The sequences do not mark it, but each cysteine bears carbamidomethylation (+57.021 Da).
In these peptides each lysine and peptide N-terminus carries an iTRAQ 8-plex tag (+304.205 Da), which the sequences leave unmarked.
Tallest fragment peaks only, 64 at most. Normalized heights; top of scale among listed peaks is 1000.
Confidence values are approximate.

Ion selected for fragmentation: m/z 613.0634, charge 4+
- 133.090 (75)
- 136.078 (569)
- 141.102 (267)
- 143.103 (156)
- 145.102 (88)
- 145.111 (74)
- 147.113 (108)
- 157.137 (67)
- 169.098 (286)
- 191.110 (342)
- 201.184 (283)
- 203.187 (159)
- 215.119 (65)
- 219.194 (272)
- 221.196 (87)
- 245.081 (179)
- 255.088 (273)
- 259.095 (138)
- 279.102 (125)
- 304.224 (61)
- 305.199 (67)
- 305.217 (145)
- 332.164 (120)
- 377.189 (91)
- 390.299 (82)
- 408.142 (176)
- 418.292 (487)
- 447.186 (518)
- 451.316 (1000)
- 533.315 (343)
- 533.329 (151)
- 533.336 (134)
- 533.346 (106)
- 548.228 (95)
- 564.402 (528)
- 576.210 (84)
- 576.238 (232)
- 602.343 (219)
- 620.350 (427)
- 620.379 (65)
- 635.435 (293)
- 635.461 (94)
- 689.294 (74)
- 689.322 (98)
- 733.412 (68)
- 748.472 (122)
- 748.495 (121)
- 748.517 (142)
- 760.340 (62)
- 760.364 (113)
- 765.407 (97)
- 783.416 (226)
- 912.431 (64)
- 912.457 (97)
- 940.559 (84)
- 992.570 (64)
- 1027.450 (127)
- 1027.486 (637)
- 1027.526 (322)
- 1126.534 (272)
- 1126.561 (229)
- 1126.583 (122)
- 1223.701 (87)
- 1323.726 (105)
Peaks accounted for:
451.316 → y1 +K
564.402 → y2 +L
635.435 → y3 +A
748.517 → y4 +L
1323.726 → y9
418.292 → b1 +I
533.329 → b2 +D
620.350 → b3 +S
783.416 → b4 +Y
912.457 → b5 +E
1027.486 → b6 +D
1126.561 → b7 +V
602.343 → b3-H2O
765.407 → b4-H2O
390.299 → a1
141.102 → int. PA-CO
169.098 → int. PA
408.142 → int. YED
447.186 → int. PAYD
136.078 → imm(Y)
Interpretation: IDSYEDVPAYDELALK
Assignment confidence: near certain, 99%
Mods: only the fixed ones
Calculated monoisotopic mass: 2448.2885 Da
Precursor error: -26.1 ppm
Matched intensity: 52%
Backbone bonds with an ion: 11 of 15
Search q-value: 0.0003
Protein: Cysteine proteinase (Ahy_B06g085984, A0A444YW80)
Organism: Arachis hypogaea
Measured neutral mass: 2448.224 Da
Residues whose order the peaks leave open: P8-E12

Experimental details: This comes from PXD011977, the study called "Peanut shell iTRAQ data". The sample was obtained from Arachis hypogaea. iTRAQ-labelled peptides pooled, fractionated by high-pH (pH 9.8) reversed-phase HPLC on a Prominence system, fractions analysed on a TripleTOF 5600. The sample: run type: fraction series; material: shell; extract: high-pH reversed-phase peptide fraction; itraq channels: mixed treatment conditions. The peptides result from digestion with trypsin. Spectrometer: TripleTOF 5600.